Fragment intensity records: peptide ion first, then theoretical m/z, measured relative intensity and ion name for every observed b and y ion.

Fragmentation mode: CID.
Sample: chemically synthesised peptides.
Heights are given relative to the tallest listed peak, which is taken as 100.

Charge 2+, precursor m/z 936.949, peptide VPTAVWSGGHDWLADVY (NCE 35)
281.15(1) y2
298.18(1) b3
369.21(2) b4
396.18(1) y3
467.21(1) y4
468.28(3) b5
538.25(1) y9++
554.26(1) b11++
580.30(1) y5
610.27(1) y11++
647.30(3) b12++
654.36(7) b6
703.85(6) b13++
739.36(8) b14++
741.39(2) b7
752.85(1) y13++
766.38(2) y6
788.36(5) y14++
796.88(100) b15++
846.41(56) b16++
855.44(2) b9
881.40(1) y7
887.42(1) y16++
992.49(2) b10
1018.46(1) y8
1075.48(1) y9
1107.52(4) b11
1132.51(3) y10
1219.54(4) y11
1293.60(7) b12
1405.62(6) y12
1406.69(14) b13
1477.72(8) b14
1504.69(1) y13
1575.72(1) y14
1592.75(5) b15
1676.77(1) y15
1691.82(1) b16
1773.82(1) y16

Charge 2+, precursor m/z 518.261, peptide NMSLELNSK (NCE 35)
147.11(1) y1
231.14(1) y4++
234.14(2) y2
246.09(25) b2
333.12(6) b3
348.19(6) y3
352.20(1) y6++
395.72(1) y7++
446.21(3) b4
461.24(14) y8++
461.27(14) y4
575.25(4) b5
590.31(17) y5
688.33(3) b6
703.40(22) y6
790.43(100) y7
802.38(1) b7
889.41(1) b8
921.47(1) y8

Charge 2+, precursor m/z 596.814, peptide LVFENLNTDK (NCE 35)
213.16(14) b2
262.14(1) y2
352.68(1) y6++
360.23(4) b3
363.19(5) y3
417.20(1) y7++
477.23(12) y4
489.27(5) b4
490.74(51) y8++
540.27(3) y9++
590.31(5) y5
603.31(1) b5
704.36(17) y6
716.40(4) b6
830.44(2) b7
833.40(16) y7
931.49(1) b8
980.47(100) y8
1046.52(2) b9
1079.54(2) y9

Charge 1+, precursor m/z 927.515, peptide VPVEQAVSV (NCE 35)
296.20(1) b3
304.19(1) y3
375.22(1) y4
425.24(3) b4
503.28(2) y5
553.30(11) b5
624.34(76) b6
632.33(3) y6
723.40(100) b7
731.39(1) y7
810.44(17) b8
828.45(5) y8

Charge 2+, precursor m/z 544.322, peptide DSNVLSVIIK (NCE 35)
203.07(3) b2
260.20(4) y2
280.19(1) y5++
317.11(11) b3
373.28(16) y3
386.27(1) y7++
416.18(43) b4
443.29(11) y8++
472.35(12) y4
486.81(4) y9++
529.26(20) b5
559.38(32) y5
616.29(8) b6
672.47(100) y6
715.36(3) b7
771.53(13) y7
828.45(4) b8
885.58(9) y8
941.53(9) b9
972.61(1) y9

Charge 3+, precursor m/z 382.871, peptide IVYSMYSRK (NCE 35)
147.11(1) y1
152.11(1) y2++
195.63(1) y3++
213.16(8) b2
277.16(1) y4++
303.21(1) y2
342.68(1) y5++
376.22(2) b3
386.19(1) y6++
390.25(1) y3
463.26(1) b4
467.73(100) y7++
517.26(16) y8++
553.31(1) y4
594.30(1) b5
684.35(1) y5
757.36(1) b6
771.38(1) y6

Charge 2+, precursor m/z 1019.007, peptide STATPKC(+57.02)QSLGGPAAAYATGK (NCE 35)
305.18(2) y3
361.17(2) b4
376.22(9) y4
458.22(1) b5
482.25(1) y11++
537.77(1) b10++
538.79(1) y12++
539.28(14) y5
566.28(1) b11++
582.31(1) y13++
586.32(1) b6
594.79(1) b12++
610.32(14) y6
643.31(1) b13++
646.34(1) y14++
678.83(1) b14++
681.36(10) y7
714.35(14) b15++
726.35(3) y15++
746.35(4) b7
749.87(1) b16++
752.39(2) y8
790.40(4) y16++
831.40(4) b17++
838.92(100) y17++
849.45(13) y9
866.92(1) b18++
874.41(7) b8
889.45(21) y18++
906.47(14) y10
917.44(2) b19++
924.97(5) y19++
945.95(4) b20++
961.44(8) b9
963.49(43) y11
975.49(7) y20++
1074.52(9) b10
1076.57(11) y12
1131.55(5) b11
1163.61(19) y13
1188.57(5) b12
1285.62(1) b13
1291.66(5) y14
1356.66(5) b14
1427.69(8) b15
1451.69(18) y15
1498.73(8) b16
1579.79(2) y16
1661.80(7) b17
1676.84(12) y17
1732.83(7) b18
1777.89(1) y18
1833.88(2) b19
1890.90(1) b20